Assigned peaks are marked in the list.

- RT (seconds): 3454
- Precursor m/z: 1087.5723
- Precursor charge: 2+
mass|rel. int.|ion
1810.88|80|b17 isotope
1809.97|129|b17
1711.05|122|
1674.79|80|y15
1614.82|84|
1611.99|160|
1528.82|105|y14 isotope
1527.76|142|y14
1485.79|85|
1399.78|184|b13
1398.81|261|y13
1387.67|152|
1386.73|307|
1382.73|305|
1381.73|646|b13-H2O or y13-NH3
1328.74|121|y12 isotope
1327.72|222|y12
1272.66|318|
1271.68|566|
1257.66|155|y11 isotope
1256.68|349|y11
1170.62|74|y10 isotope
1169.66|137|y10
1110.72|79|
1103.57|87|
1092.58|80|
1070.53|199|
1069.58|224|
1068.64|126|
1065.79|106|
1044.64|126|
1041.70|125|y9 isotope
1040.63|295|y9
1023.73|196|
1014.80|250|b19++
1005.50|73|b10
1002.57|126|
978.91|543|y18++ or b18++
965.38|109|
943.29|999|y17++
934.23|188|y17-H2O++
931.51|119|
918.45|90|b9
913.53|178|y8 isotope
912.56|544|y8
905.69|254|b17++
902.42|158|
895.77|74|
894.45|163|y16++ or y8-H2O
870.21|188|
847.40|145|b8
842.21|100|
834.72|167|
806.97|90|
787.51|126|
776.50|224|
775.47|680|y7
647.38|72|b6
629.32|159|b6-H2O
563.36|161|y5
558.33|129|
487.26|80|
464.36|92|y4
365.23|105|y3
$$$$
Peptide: AFAPIFEAASEKHPDVVFAK
Confidence in the match: secure, 99%
Monoisotopic mass: 2173.1208 Da | Matched intensity: 61% | Source protein: Thioredoxin (BAE27_10445, A0A1E7YL84) | Protein positions: 35-54 | Residues the ladder does not order: A1-A3, P4-I5, P14-D15, F18-A19

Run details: The material is from Acidithiobacillus caldus. Sample conditions: strain: DSM 8584; genome: GCF_000175575.2; setting: axenic continuous culture, 38 °C; medium: Mackintosh basal salt medium with 5 mM potassium tetrathionate, pH 2.0. Digestion protease: trypsin. The measurements used LTQ Orbitrap Elite as the mass spectrometer and CID for fragmentation. The fragment scans are low resolution (about ±0.5 m/z).